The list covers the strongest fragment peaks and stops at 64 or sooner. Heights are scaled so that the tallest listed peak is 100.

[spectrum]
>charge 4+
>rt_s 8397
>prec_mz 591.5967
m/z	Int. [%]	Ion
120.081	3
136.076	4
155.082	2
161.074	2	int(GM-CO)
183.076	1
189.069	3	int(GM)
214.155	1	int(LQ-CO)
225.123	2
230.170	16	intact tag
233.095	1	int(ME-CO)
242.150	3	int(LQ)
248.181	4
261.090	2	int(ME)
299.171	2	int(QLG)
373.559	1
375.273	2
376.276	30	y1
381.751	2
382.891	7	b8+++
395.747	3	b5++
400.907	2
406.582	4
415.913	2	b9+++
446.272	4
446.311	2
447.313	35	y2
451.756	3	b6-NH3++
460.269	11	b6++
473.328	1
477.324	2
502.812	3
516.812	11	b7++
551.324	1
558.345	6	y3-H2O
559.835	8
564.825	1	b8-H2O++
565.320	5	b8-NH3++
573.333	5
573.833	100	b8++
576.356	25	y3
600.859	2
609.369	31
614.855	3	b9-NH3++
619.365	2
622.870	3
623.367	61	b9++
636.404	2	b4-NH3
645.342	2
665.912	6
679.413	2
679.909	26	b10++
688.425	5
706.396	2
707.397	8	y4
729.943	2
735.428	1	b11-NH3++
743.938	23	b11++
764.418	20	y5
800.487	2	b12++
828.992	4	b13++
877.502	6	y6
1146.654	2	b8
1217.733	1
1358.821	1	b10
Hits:
  [+229.1629]-GRPLHELNVLQLGMEAK[+229.1629] (secure)
Theoretical neutral mass: 2362.3561 Da; Matched intensity: 79%; Bonds covered: 12 of 16; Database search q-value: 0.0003; Taxon: Homo sapiens; Order not fixed by the main ion series: G1-H5

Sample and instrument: In terms of species, the sample is from Homo sapiens. Recorded for this sample: material: lung tissue; clinical group: never-smoker lung adenocarcinoma without EGFR or ALK alteration; extract: tryptic peptides, high-pH reversed-phase fraction, global proteome; fraction: 10. Proteolytic enzyme: trypsin. The instrument was Q Exactive, and the fragmentation method was HCD.